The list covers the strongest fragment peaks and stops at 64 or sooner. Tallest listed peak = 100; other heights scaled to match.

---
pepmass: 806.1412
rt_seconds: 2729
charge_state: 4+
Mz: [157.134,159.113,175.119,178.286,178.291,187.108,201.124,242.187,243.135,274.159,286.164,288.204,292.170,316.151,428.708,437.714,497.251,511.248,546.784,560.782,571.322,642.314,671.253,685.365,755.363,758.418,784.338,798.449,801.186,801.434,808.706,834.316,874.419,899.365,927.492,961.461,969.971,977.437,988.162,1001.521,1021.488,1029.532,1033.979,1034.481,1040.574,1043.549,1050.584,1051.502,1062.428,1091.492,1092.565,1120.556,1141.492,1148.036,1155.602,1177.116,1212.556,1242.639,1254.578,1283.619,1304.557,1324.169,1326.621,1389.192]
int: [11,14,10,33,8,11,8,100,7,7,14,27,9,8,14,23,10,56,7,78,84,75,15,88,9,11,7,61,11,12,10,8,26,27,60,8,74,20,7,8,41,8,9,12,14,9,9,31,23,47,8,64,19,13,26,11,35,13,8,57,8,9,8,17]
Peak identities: y1 = 175.12, int. IE = 243.14, y5 2+ = 286.16, y2 = 288.20, b8-H2O 2+ = 428.71, b8 2+ = 437.71, b9 2+ = 511.25, b10 2+ = 560.78, y5 = 571.32, b11 2+ = 642.31, int. PEVDDD = 671.25, y6 = 685.37, b13 2+ = 755.36, y7 = 798.45, b21 3+ = 808.71, b8 = 874.42, y8 = 927.49, y17-NH3 2+ = 961.46, y17 2+ = 969.97, b17 2+ = 977.44, b9 = 1021.49, b18 2+ = 1033.98, b18 2+ isotope = 1034.48, y9 = 1040.57, y18 2+ = 1051.50, b19 2+ = 1091.49, a10 = 1092.57, b10 = 1120.56, b20 2+ = 1148.04, y10 = 1155.60, b21 2+ = 1212.56, b11 = 1283.62
Sequence: RHTSFSSAFVYPEVDDDIDIEINPADLR
Confidence in the match: very strong
Share of listed intensity explained: 71%
From protein: Peptide chain release factor 2 (prfB, P66024)
Organism: Escherichia coli
Residues whose order the peaks leave open: R1-A8, P12-E13, V14-D17, P24-D26

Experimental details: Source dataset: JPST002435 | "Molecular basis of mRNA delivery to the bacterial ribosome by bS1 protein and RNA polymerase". The sample was taken from Escherichia coli. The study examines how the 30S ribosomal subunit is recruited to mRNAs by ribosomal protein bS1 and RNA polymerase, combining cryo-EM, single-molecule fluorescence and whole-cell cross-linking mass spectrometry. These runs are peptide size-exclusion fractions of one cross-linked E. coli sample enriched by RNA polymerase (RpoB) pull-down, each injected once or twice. Enzyme used for proteolysis: trypsin. Fragmentation by HCD; spectra measured on Orbitrap Fusion Lumos.